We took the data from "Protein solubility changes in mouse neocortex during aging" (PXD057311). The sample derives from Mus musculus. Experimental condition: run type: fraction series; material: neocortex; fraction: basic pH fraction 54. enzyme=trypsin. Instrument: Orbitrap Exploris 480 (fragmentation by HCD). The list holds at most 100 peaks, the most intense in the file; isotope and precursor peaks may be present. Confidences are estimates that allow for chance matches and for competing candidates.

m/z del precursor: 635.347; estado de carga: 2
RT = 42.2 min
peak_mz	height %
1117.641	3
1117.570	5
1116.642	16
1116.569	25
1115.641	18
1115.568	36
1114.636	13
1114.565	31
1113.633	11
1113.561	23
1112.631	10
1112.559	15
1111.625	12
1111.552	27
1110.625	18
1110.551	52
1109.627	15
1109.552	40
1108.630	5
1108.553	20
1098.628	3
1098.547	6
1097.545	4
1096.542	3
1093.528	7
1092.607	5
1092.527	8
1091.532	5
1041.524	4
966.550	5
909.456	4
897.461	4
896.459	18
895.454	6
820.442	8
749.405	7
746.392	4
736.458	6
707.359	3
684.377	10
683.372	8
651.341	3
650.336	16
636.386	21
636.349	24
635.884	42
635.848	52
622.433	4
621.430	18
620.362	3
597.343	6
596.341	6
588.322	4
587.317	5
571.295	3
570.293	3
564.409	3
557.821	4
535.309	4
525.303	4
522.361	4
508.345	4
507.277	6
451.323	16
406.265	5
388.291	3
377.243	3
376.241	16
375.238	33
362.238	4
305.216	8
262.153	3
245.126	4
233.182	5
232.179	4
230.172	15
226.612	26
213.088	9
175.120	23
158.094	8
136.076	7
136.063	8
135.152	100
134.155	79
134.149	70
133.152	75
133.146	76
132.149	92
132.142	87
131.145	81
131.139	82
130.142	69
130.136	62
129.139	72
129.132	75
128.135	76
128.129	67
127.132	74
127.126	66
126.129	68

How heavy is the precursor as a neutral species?
1268.679 Da, i.e. (m/z − 1.00728) × 2.

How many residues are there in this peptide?
Peptide length = 9 residues.

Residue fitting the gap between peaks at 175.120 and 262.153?
Between the peaks lies a gap of 87.033, matching serine (S), for which the residue mass is 87.032.

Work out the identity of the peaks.
175.120 y1 +R, 262.153 y2 +S, 375.238 y3 +L, 587.317 y5 +PD, 362.238 b1 +(+304.21)-G, 525.303 b2 +Y, 596.341 b3 +A, 683.372 b4 +S, 895.454 b6 +PD, 158.094 y1-NH3, 245.126 y2-NH3, 570.293 y5-NH3, 136.076 imm Y, 305.216 cleaved tag, 126.129 reporter ion, 127.126 reporter ion, 127.132 reporter ion, 128.129 reporter ion, 128.135 reporter ion, 129.132 reporter ion, 129.139 reporter ion, 130.136 reporter ion, 130.142 reporter ion, 131.139 reporter ion, 131.145 reporter ion, 132.142 reporter ion, 132.149 reporter ion, 133.146 reporter ion, 133.152 reporter ion, 134.149 reporter ion, 134.155 reporter ion, 135.152 reporter ion, 376.241 y3 M+1, 377.243 y3 M+2

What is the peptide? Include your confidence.
(+304.21)-GYASPDLSR 99%

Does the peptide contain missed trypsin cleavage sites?
Missed sites: 0.

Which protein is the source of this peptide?
RAF proto-oncogene serine/threonine-protein kinase (Raf1, Q99N57), residues 564 to 572.

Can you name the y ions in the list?
y1, y2, y3 and y5.